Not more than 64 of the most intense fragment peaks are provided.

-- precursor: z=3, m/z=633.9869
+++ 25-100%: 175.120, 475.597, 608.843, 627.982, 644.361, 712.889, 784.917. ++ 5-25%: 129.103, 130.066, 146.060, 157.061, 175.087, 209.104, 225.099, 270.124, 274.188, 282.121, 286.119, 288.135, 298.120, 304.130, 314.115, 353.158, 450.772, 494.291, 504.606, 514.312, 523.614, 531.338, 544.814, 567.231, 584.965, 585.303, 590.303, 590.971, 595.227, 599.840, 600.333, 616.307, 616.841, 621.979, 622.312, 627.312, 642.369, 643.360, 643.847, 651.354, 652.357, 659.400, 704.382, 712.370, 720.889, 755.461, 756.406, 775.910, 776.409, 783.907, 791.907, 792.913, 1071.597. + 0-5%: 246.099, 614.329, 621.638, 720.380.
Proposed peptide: EW[+15.9949]GSHAQTSQIQSIRR [moderate, 70%]
Identified fragments: 175.12 = y1; 531.34 = y4; 659.40 = y5; 450.77 = y7(2+); 494.29 = y8(2+); 544.81 = y9(2+); 608.84 = y10(2+); 644.36 = y11(2+); 712.89 = y12(2+); 756.41 = y13(2+); 504.61 = y13(3+); 784.92 = y14(2+); 523.61 = y14(3+); 590.97 = y15(3+); 514.31 = y4-NH3; 642.37 = y5-NH3; 755.46 = y6-NH3; 1071.60 = y9-NH3; 599.84 = y10-H2O(2+); 600.33 = y10-NH3(2+); 704.38 = y12-NH3(2+); 775.91 = y14-H2O(2+); 776.41 = y14-NH3(2+); 314.12 = b2-H2O; 595.23 = b5-H2O; 298.12 = b5-H2O(2+); 304.13 = a2; 627.98 = precursor-H2O(3+); 209.10 = HA internal; 225.10 = SH internal; 282.12 = GSH internal; 353.16 = GSHA internal

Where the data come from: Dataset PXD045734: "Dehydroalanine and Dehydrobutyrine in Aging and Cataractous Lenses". Taxonomy: Homo sapiens. Sample details: material: lens fiber cells; extract: urea-insoluble fraction; lens region: outer nucleus. The proteins had been digested by trypsin. Mass spectrometer Q Exactive, fragmentation HCD.